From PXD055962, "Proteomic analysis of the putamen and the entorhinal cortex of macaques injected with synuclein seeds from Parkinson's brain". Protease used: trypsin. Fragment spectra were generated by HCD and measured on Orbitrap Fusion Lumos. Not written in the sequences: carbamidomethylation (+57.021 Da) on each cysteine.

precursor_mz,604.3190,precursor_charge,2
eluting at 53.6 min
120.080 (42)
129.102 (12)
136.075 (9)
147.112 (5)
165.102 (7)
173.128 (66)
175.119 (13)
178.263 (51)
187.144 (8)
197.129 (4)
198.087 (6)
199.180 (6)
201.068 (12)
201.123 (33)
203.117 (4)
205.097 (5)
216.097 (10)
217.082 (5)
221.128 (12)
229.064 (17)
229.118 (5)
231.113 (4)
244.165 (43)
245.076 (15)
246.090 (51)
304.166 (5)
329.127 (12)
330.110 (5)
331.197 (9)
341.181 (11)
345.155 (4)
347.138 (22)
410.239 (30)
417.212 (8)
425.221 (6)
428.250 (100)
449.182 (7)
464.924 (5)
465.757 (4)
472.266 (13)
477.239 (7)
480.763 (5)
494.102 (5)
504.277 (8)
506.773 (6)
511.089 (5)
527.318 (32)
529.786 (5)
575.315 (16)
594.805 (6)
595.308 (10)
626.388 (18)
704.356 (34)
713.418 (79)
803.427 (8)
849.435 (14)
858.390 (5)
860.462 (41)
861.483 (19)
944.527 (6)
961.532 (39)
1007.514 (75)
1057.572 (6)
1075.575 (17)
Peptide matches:
* TVFGVEADLTR | 99%
PTMs: none; Chemical formula: C53H86N14O18; Monoisotopic mass: 1206.6245 Da; Error: -0.8 ppm; Explained intensity: 27%; Backbone bonds with an ion: 6 of 10; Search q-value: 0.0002; From protein: Cytosolic non-specific dipeptidase (CNDP1, A0A096N137); Protein positions: 403-413; Stretches of unproven order: T1-V2, F3-G4, D8-T10
Assignments: 1007.51 y9, 173.13 a2, 120.08 Imm-F, 704.36 b7, 201.12 b2, 575.32 y5, 175.12 y1, 595.31 precursor-H2O++, 504.28 b5, 803.43 y7, 304.17 int(VFG)